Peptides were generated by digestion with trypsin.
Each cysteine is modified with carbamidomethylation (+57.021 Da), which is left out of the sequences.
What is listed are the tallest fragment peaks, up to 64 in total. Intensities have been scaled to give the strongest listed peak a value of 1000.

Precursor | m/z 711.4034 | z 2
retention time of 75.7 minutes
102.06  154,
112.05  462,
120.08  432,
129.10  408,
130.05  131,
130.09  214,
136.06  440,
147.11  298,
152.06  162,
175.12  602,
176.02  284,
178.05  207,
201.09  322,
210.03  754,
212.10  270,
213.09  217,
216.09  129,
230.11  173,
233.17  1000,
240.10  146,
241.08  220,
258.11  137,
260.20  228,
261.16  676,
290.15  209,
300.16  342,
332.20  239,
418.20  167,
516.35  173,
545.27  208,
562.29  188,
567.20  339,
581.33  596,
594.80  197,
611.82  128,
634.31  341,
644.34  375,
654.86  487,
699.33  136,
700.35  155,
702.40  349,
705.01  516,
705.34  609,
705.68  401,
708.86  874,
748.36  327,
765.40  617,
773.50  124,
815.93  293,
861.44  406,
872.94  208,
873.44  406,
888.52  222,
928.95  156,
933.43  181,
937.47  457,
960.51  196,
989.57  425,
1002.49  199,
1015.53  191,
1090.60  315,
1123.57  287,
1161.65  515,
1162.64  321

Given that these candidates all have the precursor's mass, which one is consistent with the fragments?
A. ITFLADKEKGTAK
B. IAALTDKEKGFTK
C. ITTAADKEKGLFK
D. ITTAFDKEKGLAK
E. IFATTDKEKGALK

It is E, IFATTDKEKGALK. The matched b and y ions number 2 for A, 2 for B, 3 for C, 5 for D and 11 for E.

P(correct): 99%
Ion assignments: imm(E) 102.06 | imm(F) 120.08 | y1-H2O 129.10 | y1-NH3 130.09 | y1 147.11 | a2 233.17 | y2 260.20 | b2 261.16 | b3 332.20 | y5 516.35 | y11++ 581.33 | y12++ 654.86 | prec-H2O++ 702.40 | y8 888.52 | y9 989.57 | y10 1090.60 | y11 1161.65